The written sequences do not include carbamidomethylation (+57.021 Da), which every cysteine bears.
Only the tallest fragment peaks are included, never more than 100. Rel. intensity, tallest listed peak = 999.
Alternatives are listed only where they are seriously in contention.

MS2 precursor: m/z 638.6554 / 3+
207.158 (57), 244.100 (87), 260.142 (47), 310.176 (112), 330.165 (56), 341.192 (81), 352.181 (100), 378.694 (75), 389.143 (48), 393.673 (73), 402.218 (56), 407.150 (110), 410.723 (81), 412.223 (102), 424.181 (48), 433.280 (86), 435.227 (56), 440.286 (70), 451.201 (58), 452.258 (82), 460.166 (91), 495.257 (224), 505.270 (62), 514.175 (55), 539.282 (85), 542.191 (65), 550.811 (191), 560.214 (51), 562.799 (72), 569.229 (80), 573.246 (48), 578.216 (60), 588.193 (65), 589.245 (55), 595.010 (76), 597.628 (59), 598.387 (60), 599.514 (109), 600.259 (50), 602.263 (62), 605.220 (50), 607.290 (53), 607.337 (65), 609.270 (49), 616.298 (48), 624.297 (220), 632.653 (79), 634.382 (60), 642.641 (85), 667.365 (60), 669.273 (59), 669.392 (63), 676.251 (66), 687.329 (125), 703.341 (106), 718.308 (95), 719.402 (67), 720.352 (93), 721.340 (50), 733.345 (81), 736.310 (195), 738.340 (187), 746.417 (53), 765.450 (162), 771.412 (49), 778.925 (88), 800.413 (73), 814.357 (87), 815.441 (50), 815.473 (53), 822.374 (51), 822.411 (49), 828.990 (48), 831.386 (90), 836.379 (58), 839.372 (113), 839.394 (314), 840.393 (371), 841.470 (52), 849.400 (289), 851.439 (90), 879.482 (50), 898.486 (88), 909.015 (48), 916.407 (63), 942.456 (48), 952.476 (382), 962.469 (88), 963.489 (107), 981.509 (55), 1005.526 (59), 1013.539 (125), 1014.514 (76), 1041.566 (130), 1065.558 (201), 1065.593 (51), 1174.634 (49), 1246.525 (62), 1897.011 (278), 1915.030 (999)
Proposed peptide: LIYDQSELITNEANYK (secure)
Formula: C85H132N20O30
Monoisotopic mass: 1912.9418 Da
Error: +1.3 ppm
Cleavages seen: 9 of 15
Protein: Starch-binding associating with outer membrane (SAMN05444388_12127, A0A1M5VYZ5)
Protein positions: 470-485
Taxon: Flavobacterium johnsoniae
Annotation: 310.176 (y(2)) | 330.165 (internal-SEL) | 460.166 (internal-DQSE) | 495.257 (y(4)) | 505.270 (b(4)) | 616.298 (b(5)-NH3) | 624.297 (y(5)) | 632.653 (precursor-H2O^3) | 703.341 (b(6)-NH3) | 720.352 (b(6)) | 738.340 (y(6)) | 822.374 (y(7)-NH3) | 831.386 (b(7)-H2O) | 839.394 (y(7)) | 849.400 (b(7)) | 952.476 (y(8)) | 962.469 (b(8)) | 1065.558 (y(9))

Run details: Material from Flavobacterium johnsoniae was analysed. Digestion was done with trypsin. Instrument of acquisition: timsTOF Pro.